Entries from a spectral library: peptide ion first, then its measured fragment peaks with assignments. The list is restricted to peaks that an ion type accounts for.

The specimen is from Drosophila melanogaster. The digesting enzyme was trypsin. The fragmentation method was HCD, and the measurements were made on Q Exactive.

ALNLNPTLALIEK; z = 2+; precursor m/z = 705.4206
| 129.102 | 29 | (y1-H2O)
| 130.086 | 13 | (y1-NH3)
| 147.113 | 25 | (y1)
| 157.133 | 100 | (a2)
| 185.128 | 85 | (b2)
| 258.145 | 25 | (y2-H2O)
| 276.155 | 24 | (y2)
| 286.176 | 8 | (int. TLA)
| 294.181 | 25 | (int. PTL-H2O)
| 298.211 | 15 | (int. LAL)
| 299.171 | 92 | (b3)
| 312.191 | 25 | (int. PTL)
| 342.176 | 11 | (int. NLN)
| 383.228 | 68 | (int. PTLA)
| 389.239 | 21 | (y3)
| 412.255 | 9 | (b4)
| 496.313 | 48 | (int. PTLAL)
| 502.324 | 23 | (y4)
| 573.361 | 23 | (y5)
| 609.397 | 13 | (int. PTLALI)
| 686.449 | 10 | (y6)
| 787.495 | 7 | (y7)
| 884.545 | 42 | (y8)
| 998.589 | 10 | (y9)
ID confidence: 99%

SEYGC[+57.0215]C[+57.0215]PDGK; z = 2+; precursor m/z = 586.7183
| 102.055 | 7 | (imm E)
| 129.102 | 24 | (y1-H2O)
| 130.086 | 7 | (y1-NH3)
| 133.043 | 16 | (imm C(cam))
| 136.075 | 100 | (imm Y)
| 147.112 | 13 | (y1)
| 185.092 | 3 | (int. PD-CO)
| 186.123 | 6 | (y2-H2O)
| 189.086 | 60 | (a2)
| 193.096 | 4 | (int. YG-CO)
| 204.134 | 32 | (y2)
| 213.087 | 6 | (int. PD)
| 217.081 | 32 | (b2)
| 218.059 | 4 | (int. GC[+57.0215])
| 221.090 | 5 | (int. YG)
| 270.106 | 5 | (int. PDG)
| 319.160 | 12 | (y3)
| 321.066 | 6 | (int. C[+57.0215]C[+57.0215])
| 373.115 | 11 | (int. C[+57.0215]PD)
| 378.089 | 6 | (int. GC[+57.0215]C[+57.0215])
| 381.119 | 8 | (int. YGC[+57.0215])
| 398.202 | 17 | (y4-H2O)
| 416.213 | 51 | (y4)
| 430.139 | 3 | (int. C[+57.0215]PDG)
| 558.237 | 5 | (y5-H2O)
| 559.222 | 7 | (y5-NH3)
| 576.241 | 16 | (y5)
| 736.271 | 9 | (y6)
| 793.295 | 21 | (y7)
| 956.356 | 7 | (y8)
ID confidence: 99%

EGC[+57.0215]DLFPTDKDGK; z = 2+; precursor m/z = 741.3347
| 120.081 | 22 | (imm F)
| 129.102 | 74 | (y1-H2O)
| 133.043 | 38 | (imm C(cam))
| 169.061 | 17 | (b2-H2O)
| 204.134 | 30 | (y2)
| 296.123 | 13 | (int. PTD-H2O)
| 314.137 | 19 | (int. PTD)
| 319.160 | 27 | (y3)
| 329.093 | 74 | (b3-H2O)
| 333.088 | 17 | (int. GC[+57.0215]D)
| 442.231 | 33 | (int. PTDK)
| 444.119 | 69 | (b4-H2O)
| 447.256 | 37 | (y4)
| 562.283 | 22 | (y5)
| 663.329 | 23 | (y6)
| 760.383 | 100 | (y7)
| 907.449 | 35 | (y8)
ID confidence: 99%